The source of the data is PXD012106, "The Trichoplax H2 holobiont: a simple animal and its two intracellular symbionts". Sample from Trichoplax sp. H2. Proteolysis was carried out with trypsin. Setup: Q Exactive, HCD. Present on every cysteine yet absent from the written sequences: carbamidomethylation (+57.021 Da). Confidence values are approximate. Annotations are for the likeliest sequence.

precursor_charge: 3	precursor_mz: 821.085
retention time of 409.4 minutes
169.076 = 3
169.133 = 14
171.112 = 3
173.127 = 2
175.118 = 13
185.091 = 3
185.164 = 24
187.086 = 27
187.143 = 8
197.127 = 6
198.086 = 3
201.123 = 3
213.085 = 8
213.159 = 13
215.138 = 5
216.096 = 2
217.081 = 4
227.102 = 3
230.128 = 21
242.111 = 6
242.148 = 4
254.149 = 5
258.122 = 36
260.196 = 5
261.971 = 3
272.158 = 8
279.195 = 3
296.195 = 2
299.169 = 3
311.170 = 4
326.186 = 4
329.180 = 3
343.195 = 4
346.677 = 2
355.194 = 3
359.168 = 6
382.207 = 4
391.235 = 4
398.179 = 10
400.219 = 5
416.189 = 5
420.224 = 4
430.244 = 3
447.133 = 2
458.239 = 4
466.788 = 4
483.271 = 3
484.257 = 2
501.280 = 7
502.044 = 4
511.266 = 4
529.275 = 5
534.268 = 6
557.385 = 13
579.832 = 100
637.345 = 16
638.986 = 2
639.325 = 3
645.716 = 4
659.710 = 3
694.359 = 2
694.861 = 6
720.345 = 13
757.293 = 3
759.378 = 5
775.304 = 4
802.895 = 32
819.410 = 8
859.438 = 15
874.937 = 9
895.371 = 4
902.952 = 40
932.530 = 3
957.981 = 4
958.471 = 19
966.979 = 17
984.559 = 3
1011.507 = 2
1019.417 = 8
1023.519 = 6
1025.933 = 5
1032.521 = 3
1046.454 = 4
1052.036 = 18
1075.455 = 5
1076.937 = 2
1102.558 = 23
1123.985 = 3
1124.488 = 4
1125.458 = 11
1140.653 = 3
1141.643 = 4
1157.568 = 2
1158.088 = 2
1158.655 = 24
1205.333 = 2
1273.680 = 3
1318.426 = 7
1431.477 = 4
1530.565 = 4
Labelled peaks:
579.83	y9++
902.95	y15++
258.12	b2
802.90	y13++
1158.66	y9
1102.56	y19++
230.13	a2
958.47	y16-NH3++
1052.04	y18++
966.98	y16++
637.35	y10++
859.44	y14++
557.39	y4
175.12	y1
398.18	b4-H2O
272.16	internal-TGL
213.09	internal-DP
501.28	a5
359.17	b3
694.86	y11++
1023.52	y17++
254.15	internal-TGL-H2O
529.28	b5
400.22	internal-TGLQ
759.38	y12++
416.19	b4
957.98	y16-H2O++
311.17	internal-LQS-H2O
1141.64	y9-NH3
466.79	y7++
511.27	b5-H2O
217.08	internal-SE
458.24	internal-WTGL
242.15	internal-LQ
639.33	b6-H2O
299.17	internal-GLQ
329.18	internal-LQS
279.20	y4++
185.09	internal-DP-CO
201.12	internal-SI
1273.68	y10
1140.65	y9-H2O
227.10	internal-PE
171.11	internal-GL
198.09	internal-QS-H2O
216.10	internal-QS
447.13	internal-SEDD
173.13	internal-SI-CO
Sequence: AWTGLQSISEDDPELFDIIRR (99%)
Mods: none
Formula: C109H169N29O36
Monoisotopic mass: 2460.2285 Da
Intensity explained: 65%
Measured neutral mass: 2460.233 Da
Residues whose order the peaks leave open: A1-W2, P13-E14, L15-D17, I18-R20